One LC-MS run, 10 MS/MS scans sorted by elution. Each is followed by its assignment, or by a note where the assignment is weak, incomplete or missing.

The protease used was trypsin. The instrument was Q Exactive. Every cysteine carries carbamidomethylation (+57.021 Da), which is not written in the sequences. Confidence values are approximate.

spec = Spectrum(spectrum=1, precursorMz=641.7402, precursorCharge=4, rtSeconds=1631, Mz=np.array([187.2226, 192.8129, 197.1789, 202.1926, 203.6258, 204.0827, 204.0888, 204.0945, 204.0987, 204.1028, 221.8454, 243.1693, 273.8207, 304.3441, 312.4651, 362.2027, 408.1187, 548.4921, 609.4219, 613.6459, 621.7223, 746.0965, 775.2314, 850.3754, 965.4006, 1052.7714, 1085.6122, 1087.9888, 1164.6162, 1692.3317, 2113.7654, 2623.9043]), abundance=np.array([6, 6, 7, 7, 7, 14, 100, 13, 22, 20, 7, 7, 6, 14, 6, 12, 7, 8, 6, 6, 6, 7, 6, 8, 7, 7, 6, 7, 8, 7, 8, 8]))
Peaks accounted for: 362.2027: y4, 850.3754: y8, 965.4006: y9
Peptide matches:
  CM[Oxidation]M[Oxidation]HHSFSSQCSSDNDCVGGTK	uncertain, 60%

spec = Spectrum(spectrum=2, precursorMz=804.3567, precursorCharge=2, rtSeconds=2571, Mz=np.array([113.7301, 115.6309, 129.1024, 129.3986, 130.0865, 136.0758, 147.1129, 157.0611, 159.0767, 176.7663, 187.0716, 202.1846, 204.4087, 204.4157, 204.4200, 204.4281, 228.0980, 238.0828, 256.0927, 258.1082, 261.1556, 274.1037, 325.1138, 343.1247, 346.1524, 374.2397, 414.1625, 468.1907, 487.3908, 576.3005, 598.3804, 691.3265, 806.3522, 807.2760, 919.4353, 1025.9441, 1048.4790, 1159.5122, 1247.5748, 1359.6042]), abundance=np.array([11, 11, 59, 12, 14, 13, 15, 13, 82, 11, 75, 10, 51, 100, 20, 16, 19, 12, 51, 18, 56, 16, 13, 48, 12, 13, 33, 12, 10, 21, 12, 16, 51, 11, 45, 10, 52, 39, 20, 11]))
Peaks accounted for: 129.1024: y1-18, 130.0865: y1-17, 147.1129: y1, 159.0767: a2, 187.0716: b2, 256.0927: b3-18, 258.1082: int. QE, 261.1556: y2, 274.1037: b3, 343.1247: b4-18, 374.2397: y3, 414.1625: b5-18, 576.3005: y5, 691.3265: y6, 806.3522: y7, 919.4353: y8, 1048.4790: y9, 1159.5122: y10-17, 1247.5748: y11
Peptide matches:
  DASSAQELDDSDLNK	secure, 99%

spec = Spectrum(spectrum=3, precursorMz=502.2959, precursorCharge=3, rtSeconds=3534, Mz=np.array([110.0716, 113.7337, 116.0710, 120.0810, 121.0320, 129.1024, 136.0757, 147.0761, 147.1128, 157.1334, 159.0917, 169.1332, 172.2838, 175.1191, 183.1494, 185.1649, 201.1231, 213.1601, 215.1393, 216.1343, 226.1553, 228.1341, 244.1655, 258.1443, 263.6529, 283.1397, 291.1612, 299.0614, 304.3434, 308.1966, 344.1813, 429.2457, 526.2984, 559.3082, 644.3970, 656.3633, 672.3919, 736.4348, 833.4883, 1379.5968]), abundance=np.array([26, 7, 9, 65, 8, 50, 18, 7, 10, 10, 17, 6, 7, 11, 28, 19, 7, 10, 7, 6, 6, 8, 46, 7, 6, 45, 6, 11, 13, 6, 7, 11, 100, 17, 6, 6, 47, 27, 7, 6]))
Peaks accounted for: 129.1024: y1-18, 147.1128: y1, 216.1343: b2, 226.1553: y2-18, 244.1655: y2, 263.6529: y5^2, 283.1397: int. PGQ, 308.1966: int. IPP, 344.1813: int. LTE, 429.2457: y4, 526.2984: y5, 559.3082: b5, 644.3970: a6, 672.3919: b6, 736.4348: y7, 833.4883: y8
Peptide matches:
  SKLTEIPPLPGQPK	secure, 99%

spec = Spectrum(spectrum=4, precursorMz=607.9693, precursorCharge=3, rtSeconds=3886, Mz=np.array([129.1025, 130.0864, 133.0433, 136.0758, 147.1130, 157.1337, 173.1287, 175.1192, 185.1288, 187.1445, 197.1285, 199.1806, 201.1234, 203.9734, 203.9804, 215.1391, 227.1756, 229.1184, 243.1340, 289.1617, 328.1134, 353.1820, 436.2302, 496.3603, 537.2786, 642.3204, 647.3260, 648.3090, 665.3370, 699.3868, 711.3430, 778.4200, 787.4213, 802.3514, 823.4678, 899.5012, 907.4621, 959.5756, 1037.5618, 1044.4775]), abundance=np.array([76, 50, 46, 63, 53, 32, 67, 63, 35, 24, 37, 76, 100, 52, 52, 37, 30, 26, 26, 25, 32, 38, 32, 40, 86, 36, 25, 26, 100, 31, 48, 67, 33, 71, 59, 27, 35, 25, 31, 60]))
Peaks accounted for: 133.0433: imm. C(cam), 175.1192: y1, 289.1617: y2, 436.2302: y3, 537.2786: y4, 642.3204: b5, 647.3260: y5-18, 648.3090: y5-17, 665.3370: y5, 778.4200: y6, 802.3514: b6, 907.4621: y7, 1044.4775: b8
Peptide matches:
  QRLDECLELQTFNR	secure, 99%

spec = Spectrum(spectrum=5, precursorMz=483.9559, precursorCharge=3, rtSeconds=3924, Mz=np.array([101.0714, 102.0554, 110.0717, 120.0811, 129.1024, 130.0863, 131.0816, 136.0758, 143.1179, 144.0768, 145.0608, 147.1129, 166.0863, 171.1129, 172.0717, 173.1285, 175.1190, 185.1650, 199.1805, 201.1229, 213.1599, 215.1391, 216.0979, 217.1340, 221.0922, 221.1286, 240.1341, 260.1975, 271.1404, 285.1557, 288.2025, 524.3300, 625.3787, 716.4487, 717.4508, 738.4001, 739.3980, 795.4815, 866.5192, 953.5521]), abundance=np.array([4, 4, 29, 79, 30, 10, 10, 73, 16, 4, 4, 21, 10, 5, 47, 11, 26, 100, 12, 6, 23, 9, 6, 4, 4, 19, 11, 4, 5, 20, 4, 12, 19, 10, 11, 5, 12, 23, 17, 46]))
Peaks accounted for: 110.0717: imm. H, 175.1190: y1, 185.1650: a2, 213.1599: b2, 216.0979: int. SAG, 271.1404: int. VNG, 285.1557: int. NGI, 288.2025: y2, 524.3300: y4, 625.3787: y5, 795.4815: y7, 866.5192: y8, 953.5521: y9
Peptide matches:
  LVNGISAGLTHVIR	secure, 99%

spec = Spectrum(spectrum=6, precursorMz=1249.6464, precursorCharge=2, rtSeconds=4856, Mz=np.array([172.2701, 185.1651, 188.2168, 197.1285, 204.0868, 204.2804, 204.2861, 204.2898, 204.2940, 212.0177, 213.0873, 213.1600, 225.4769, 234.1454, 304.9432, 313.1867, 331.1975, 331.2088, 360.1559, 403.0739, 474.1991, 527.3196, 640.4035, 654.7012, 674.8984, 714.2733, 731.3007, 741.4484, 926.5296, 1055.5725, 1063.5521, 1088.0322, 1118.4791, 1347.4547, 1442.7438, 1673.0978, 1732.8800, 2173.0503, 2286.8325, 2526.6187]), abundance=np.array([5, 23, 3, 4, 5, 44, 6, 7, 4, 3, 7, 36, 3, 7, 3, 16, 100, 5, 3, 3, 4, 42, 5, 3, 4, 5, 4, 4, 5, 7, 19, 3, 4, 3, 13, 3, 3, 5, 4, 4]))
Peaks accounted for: 185.1651: a2, 197.1285: int. PV, 213.0873: int. PD, 213.1600: b2, 234.1454: y2, 313.1867: y3-18, 331.1975: y3, 360.1559: int. PDF, 474.1991: int. PDFN, 527.3196: y5, 640.4035: y6, 731.3007: int. PDFNQE, 741.4484: y7, 926.5296: y9, 1055.5725: y10, 1442.7438: y14, 2173.0503: y20
Peptide matches:
  LVIPDFNQESSNVEGQTLPVPSK	probable, 90%

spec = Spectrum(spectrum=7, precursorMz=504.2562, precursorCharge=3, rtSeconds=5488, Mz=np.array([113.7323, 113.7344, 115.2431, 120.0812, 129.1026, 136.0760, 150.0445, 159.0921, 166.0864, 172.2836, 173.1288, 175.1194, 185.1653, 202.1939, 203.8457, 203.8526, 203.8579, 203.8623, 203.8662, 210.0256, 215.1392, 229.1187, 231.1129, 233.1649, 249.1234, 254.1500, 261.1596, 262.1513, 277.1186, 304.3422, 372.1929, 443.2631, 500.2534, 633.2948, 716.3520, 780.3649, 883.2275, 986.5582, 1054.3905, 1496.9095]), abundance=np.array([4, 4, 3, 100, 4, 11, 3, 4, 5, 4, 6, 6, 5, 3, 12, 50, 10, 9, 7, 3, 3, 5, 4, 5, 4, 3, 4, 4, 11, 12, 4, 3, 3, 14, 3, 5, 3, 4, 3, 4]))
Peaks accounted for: 120.0812: imm. F, 175.1194: y1, 229.1187: int. VE, 233.1649: int. FL-28, 249.1234: a2, 261.1596: int. FL, 262.1513: y2, 277.1186: b2, 372.1929: b3-18, 633.2948: y5, 780.3649: y6
Peptide matches:
  EFLVEIFENQSR	probable, 90%

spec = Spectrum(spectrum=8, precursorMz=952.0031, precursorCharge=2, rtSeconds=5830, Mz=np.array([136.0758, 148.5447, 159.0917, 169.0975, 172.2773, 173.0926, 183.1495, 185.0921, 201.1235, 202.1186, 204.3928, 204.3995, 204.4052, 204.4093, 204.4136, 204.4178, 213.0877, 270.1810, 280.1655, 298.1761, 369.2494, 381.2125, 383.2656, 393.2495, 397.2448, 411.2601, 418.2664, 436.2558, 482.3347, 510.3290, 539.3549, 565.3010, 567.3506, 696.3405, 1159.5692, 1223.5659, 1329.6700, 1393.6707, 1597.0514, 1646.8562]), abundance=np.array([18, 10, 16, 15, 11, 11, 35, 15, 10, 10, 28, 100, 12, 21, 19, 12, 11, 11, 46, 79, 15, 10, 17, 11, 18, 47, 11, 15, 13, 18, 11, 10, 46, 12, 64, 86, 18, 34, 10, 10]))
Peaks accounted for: 183.1495: a2, 185.0921: int. PS, 201.1235: int. SL, 213.0877: int. PD, 270.1810: a3, 280.1655: b3-18, 298.1761: b3, 383.2656: a4, 393.2495: b4-18, 397.2448: int. PSLV, 411.2601: b4, 418.2664: y4, 482.3347: a5, 510.3290: b5, 539.3549: a6, 565.3010: y5, 567.3506: b6, 696.3405: y6, 1159.5692: y11-64, 1223.5659: y11, 1329.6700: y13-64, 1393.6707: y13
Peptide matches:
  LPSLVGLPDSLDMM[Oxidation]LTGK	probable, 85%
  LPSLVGLPDSLDM[Oxidation]MLTGK	outside chance, 5%
The fragments leave the site open.

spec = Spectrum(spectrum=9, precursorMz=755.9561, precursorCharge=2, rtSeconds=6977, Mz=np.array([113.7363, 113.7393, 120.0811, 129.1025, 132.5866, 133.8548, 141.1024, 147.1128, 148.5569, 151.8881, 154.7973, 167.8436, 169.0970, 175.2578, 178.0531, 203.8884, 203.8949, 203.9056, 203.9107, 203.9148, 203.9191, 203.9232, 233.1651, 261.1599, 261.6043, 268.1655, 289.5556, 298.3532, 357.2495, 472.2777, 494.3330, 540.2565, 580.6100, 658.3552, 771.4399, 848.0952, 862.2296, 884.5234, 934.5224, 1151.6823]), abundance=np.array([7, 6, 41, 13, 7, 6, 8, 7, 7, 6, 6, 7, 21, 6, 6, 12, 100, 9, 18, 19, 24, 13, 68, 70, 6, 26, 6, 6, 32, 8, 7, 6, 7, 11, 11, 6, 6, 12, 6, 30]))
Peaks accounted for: 120.0811: imm. F, 129.1025: y1-18, 141.1024: int. PA-28, 147.1128: y1, 169.0970: int. PA, 233.1651: a2, 261.1599: b2, 268.1655: int. VPA, 357.2495: y3, 472.2777: y4, 494.3330: int. PAVIL, 658.3552: y5, 771.4399: y6, 884.5234: y7, 1151.6823: y10
Peptide matches:
  FLVPAVILWDPLK	secure, 99%

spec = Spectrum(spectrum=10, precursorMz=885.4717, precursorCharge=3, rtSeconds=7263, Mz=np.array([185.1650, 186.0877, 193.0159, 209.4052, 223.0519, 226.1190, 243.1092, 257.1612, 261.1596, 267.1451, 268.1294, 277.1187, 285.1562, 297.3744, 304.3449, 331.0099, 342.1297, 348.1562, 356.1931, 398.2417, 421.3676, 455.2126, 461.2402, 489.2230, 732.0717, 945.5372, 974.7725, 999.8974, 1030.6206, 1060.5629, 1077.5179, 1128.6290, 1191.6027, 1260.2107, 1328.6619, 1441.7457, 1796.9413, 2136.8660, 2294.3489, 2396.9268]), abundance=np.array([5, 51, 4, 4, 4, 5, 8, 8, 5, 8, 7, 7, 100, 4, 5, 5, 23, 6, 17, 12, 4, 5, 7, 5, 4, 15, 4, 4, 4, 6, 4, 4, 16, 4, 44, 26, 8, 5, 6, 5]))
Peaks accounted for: 186.0877: b2, 243.1092: int. NQ, 257.1612: a3, 261.1596: int. LF, 267.1451: b3-18, 268.1294: b3-17, 277.1187: int. FE, 285.1562: b3, 348.1562: int. FEA, 356.1931: int. INQ, 398.2417: b4, 461.2402: int. LFEA, 945.5372: y8, 1060.5629: y9, 1191.6027: y10, 1328.6619: y11, 1441.7457: y12, 1796.9413: y15
Peptide matches:
  NAVLFEAINQIIHMDSEQSLLIR	probable, 90%